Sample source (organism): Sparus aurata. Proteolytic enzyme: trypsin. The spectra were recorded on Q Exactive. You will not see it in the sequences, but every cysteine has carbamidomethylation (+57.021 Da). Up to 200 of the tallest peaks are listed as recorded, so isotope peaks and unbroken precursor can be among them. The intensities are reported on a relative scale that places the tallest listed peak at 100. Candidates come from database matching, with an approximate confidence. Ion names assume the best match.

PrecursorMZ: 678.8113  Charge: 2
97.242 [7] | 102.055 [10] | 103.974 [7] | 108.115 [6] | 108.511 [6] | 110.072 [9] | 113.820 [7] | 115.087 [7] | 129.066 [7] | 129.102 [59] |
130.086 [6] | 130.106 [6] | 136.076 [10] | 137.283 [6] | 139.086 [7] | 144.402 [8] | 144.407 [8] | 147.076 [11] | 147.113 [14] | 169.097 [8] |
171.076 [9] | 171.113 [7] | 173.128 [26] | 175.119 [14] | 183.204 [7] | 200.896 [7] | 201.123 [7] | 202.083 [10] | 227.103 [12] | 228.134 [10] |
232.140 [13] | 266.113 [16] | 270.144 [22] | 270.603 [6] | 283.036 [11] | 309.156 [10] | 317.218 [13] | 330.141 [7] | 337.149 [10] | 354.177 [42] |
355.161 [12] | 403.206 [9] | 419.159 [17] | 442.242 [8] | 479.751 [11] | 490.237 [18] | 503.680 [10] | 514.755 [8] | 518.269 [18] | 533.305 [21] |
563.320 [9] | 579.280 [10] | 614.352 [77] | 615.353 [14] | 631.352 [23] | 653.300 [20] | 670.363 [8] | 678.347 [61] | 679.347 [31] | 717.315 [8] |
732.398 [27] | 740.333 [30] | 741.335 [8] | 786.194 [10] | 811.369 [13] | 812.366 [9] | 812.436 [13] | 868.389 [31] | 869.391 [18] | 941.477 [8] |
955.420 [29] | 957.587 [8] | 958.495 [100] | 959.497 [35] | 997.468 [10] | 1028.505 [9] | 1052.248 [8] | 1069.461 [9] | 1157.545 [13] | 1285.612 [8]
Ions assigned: 175.119 is y1, 232.140 is y2, 403.206 is y4, 490.237 is y5, 653.300 is y6, 740.333 is y7, 811.369 is y8, 868.389 is y9, 955.420 is y10, 1069.461 is y11, 270.144 is b3-H2O, 147.076 is a2, 330.141 is internal NSGA, 136.076 is Y immonium, 741.335 is y7 M+1, 812.366 is y8 M+1, 869.391 is y9 M+1
Candidate sequences:
#1 SSLNSGASYSGNGR | secure
Mass error: +1.1 ppm
Intensity explained: 22%
Cleavages seen: 10 of 13
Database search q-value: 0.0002
From protein: Dolichyl-diphosphooligosaccharide--protein glycosyltransferase subunit STT3B (STT3B, A0A671VNG1)
Position in protein: 14-27
Observed mass: 1355.608 Da
Order taken from the database: S1-L3, G11-N12